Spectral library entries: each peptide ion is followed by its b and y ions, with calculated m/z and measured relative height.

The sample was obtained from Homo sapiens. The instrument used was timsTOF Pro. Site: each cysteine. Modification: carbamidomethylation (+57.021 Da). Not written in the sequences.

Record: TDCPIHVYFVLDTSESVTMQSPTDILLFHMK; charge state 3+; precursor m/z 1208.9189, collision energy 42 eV
562.281 : 72 [y4+]
587.249 : 81 [b5+]
675.365 : 100 [y5+]
715.379 : 60 [y12++]
724.308 : 50 [b6+]
823.377 : 32 [b7+]
901.533 : 38 [y7+]
1162.532 : 45 [b20++]
1206.048 : 65 [b21++]
1214.660 : 58 [y10+]
1232.577 : 78 [b10+]
1301.692 : 61 [y11+]
1345.661 : 21 [b11+]
1429.751 : 55 [y12+]

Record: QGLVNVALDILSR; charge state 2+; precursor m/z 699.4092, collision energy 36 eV
262.151 : 58 [y2+]
299.171 : 60 [b3+]
375.235 : 43 [y3+]
488.319 : 64 [y4+]
603.346 : 85 [y5+]
787.467 : 71 [y7+]
886.536 : 56 [y8+]
1000.579 : 100 [y9+]
1099.647 : 65 [y10+]
1212.731 : 81 [y11+]

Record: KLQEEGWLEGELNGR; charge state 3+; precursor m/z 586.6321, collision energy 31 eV
346.183 : 65 [y3+]
588.310 : 55 [y5+]
628.330 : 64 [b5+]
645.331 : 84 [y6+]
685.352 : 32 [b6+]
774.374 : 51 [y7+]
871.431 : 76 [b7+]
887.458 : 100 [y8+]
984.515 : 35 [b8+]

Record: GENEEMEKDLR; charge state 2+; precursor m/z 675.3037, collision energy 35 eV
301.114 : 100 [b3+]
791.408 : 79 [y6+]
920.451 : 96 [y7+]
1049.493 : 54 [y8+]
1062.404 : 72 [b9+]
1163.536 : 62 [y9+]

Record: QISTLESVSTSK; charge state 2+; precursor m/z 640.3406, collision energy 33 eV
242.150 : 14 [b2+]
335.193 : 100 [y3+]
422.225 : 41 [y4+]
521.293 : 95 [y5+]
608.325 : 85 [y6+]
737.368 : 71 [y7+]
759.388 : 72 [b7+]
850.452 : 76 [y8+]
951.499 : 84 [y9+]
1038.531 : 39 [y10+]

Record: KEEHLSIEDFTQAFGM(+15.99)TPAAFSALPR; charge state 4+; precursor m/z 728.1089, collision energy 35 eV
272.166 : 48 [y5++]
272.172 : 39 [y2+]
362.685 : 52 [b6++]
385.256 : 45 [y3+]
456.293 : 37 [y4+]
465.264 : 72 [y9++]
515.788 : 32 [y10++]
524.246 : 25 [b4+]
541.262 : 61 [b9++]
543.325 : 49 [y5+]
614.796 : 45 [b10++]
637.330 : 32 [b5+]
665.320 : 36 [b11++]
690.393 : 65 [y6+]
691.350 : 42 [y13++]
724.362 : 36 [b6+]
729.349 : 47 [b12++]
761.430 : 100 [y7+]
764.868 : 62 [b13++]
832.468 : 11 [y8+]
837.446 : 41 [b7+]
838.402 : 70 [b14++]
866.912 : 95 [b15++]
929.520 : 84 [y9+]
940.430 : 46 [b16++]
966.489 : 18 [b8+]
1030.568 : 24 [y10+]
1081.516 : 34 [b9+]
1110.518 : 45 [b20++]
1193.591 : 4 [y22++]
1228.584 : 26 [b10+]
1234.625 : 36 [y12+]
1329.632 : 15 [b11+]
1457.691 : 35 [b12+]

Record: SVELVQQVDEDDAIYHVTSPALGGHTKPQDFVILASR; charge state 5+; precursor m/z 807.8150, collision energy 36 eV
316.150 : 40 [b3+]
333.188 : 46 [y3+]
429.234 : 60 [b4+]
446.272 : 64 [y4+]
528.303 : 40 [b5+]
559.356 : 73 [y5+]
573.319 : 69 [y10++]
637.367 : 47 [y11++]
656.361 : 100 [b6+]
658.425 : 49 [y6+]
687.891 : 52 [y12++]
756.420 : 53 [y13++]
805.493 : 44 [y7+]
813.442 : 40 [y15++]
869.984 : 72 [y16++]
883.488 : 53 [b8+]
905.502 : 92 [y17++]
920.520 : 76 [y8+]
921.431 : 82 [b16++]
997.545 : 6 [y19++]
998.515 : 47 [b9+]
1048.068 : 44 [y20++]
1048.579 : 55 [y9+]
1097.603 : 51 [y21++]
1127.558 : 49 [b10+]
1145.631 : 31 [y10+]
1273.726 : 20 [y11+]

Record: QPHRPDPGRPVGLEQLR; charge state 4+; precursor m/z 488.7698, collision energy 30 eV
416.262 : 46 [y3+]
534.320 : 55 [y9++]
545.304 : 50 [y4+]
562.830 : 29 [y10++]
611.357 : 100 [y11++]
658.388 : 41 [y5+]
668.870 : 25 [y12++]
715.410 : 43 [y6+]
717.397 : 33 [y13++]
768.905 : 43 [b14++]
814.478 : 4 [y7+]
885.433 : 27 [b8+]
911.531 : 59 [y8+]

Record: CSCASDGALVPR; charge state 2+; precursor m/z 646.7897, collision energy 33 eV
371.240 : 91 [y3+]
408.101 : 94 [b3+]
612.383 : 100 [y6+]
809.255 : 62 [b8+]
814.442 : 98 [y8+]
885.479 : 58 [y9+]

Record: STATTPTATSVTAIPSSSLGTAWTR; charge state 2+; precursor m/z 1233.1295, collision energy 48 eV
462.219 : 61 [b5+]
533.283 : 68 [y4+]
691.352 : 99 [y6+]
731.357 : 69 [b8+]
832.405 : 40 [b9+]
919.437 : 61 [b10+]
1119.553 : 54 [b12+]
1162.585 : 100 [y11+]
1275.669 : 65 [y12+]
1303.674 : 43 [b14+]
1447.754 : 37 [y14+]
1546.822 : 64 [y15+]

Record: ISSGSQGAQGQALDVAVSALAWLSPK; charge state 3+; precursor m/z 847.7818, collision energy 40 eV
444.282 : 62 [y4+]
560.267 : 58 [b6+]
617.289 : 22 [b7+]
630.361 : 32 [y5+]
688.326 : 100 [b8+]
701.398 : 29 [y6+]
814.482 : 87 [y7+]
816.385 : 22 [b9+]
873.406 : 11 [b10+]
885.519 : 59 [y8+]
972.551 : 52 [y9+]
1001.465 : 28 [b11+]
1071.620 : 29 [y10+]
1072.502 : 32 [b12+]
1142.657 : 54 [y11+]
1185.586 : 28 [b13+]
1300.613 : 40 [b14+]